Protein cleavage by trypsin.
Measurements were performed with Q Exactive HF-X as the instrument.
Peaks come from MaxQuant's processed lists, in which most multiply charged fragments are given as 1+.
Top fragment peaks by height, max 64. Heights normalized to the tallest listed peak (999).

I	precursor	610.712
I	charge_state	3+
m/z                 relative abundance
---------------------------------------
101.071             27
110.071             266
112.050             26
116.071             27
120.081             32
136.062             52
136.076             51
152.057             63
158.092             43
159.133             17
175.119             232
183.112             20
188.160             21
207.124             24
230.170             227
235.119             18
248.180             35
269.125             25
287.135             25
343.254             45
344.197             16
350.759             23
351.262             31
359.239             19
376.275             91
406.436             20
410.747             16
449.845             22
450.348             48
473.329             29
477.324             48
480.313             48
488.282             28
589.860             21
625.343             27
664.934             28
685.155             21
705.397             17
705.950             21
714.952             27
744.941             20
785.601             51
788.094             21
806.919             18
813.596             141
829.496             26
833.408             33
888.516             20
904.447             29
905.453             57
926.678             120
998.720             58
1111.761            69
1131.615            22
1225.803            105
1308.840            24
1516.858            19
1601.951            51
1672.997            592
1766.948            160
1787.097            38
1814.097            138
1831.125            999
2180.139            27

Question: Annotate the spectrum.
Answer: {"y_1 +R": 175.119, "y_7": 833.408, "y_8 +A": 904.447, "b_1 +[+229.1629]-L": 343.254, "b_2 2+ +K[+229.1629]": 350.759, "b_3 +L": 813.596, "b_4 +I": 926.678, "b_6 +AN": 1111.761, "b_7 +N": 1225.803, "y_1-NH3": 158.092, "y_2-NH3": 287.135, "b_8-H2O": 1308.840, "a_3": 785.601, "tag ion": 230.170}

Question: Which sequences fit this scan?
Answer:
#1 [+229.1629]-LK[+229.1629]LIANNTTVER, probability 0.99

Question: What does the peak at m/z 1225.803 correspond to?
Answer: That peak, m/z 1225.803, is b_7: the first 7 residues (LKLIANN), charge 1+.

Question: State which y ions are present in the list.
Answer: y1, y7 and y8.

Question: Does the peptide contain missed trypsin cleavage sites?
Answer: 1, C-terminal to K2.